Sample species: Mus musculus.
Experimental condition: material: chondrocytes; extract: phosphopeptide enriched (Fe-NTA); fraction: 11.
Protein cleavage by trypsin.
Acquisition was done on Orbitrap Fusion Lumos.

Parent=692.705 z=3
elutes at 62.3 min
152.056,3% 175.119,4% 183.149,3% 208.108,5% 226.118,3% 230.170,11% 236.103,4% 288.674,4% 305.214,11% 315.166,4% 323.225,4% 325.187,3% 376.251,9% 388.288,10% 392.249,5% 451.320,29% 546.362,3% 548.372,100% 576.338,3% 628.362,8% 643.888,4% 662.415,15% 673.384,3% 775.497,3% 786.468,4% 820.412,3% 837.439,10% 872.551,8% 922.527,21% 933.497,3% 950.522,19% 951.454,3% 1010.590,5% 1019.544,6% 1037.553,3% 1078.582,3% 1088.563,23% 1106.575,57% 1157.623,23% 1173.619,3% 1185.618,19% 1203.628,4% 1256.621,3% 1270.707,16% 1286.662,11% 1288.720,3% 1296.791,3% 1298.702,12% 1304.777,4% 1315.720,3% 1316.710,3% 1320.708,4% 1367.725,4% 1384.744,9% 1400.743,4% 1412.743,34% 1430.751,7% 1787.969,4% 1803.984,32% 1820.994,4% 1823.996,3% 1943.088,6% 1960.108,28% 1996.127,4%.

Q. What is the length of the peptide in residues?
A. The peptide has 13 residues.

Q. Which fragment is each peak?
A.
451.320: y1 +K(tmtpro)
548.372: y2 +P
662.415: y3 +N
775.497: y4 +L
872.551: y5 +P
576.338: b2 +(tmtpro)-RD
288.674: b2++
837.439: b5 +SSS
950.522: b6 +L
1037.553: b7 +S
820.412: b5-NH3
933.497: b6-NH3
1019.544: b7-H2O
1106.575: b8-H3PO4
1203.628: b9-H3PO4
1316.710: b10-H3PO4
1430.751: b11-H3PO4
922.527: a6
325.187: int(PLN)
305.214: whole tag

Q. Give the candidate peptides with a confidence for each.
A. (tmtpro)-RDSSSLSS(ph)PLNPK(tmtpro) (0.98)

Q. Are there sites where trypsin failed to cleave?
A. After R1; 1 in total.

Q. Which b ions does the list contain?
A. b2, b5, b6 and b7.

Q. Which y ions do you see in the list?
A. y1, y2, y3, y4 and y5.